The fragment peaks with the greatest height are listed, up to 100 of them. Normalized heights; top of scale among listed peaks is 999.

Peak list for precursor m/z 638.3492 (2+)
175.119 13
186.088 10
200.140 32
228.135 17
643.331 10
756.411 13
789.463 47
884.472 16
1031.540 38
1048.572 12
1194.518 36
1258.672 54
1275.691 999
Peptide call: NIFQIQRSGGR
Chance of being right: 60%
Next best: other (40%)
Measured neutral mass: 1274.684 Da
Ion assignments: {"175.119": "y1", "1048.572": "y9", "228.135": "b2", "643.331": "y6-NH3", "756.411": "y7-NH3", "884.472": "y8-NH3", "1031.540": "y9-NH3", "200.140": "a2", "1275.691": "parent"}

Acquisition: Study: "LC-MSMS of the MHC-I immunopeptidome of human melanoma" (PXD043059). Sample origin: Homo sapiens. Experimental condition: extract: MHC class I immunoprecipitated peptides. Peptides analyzed as is, no protease digest. Mass spectrometer used: orbitrap.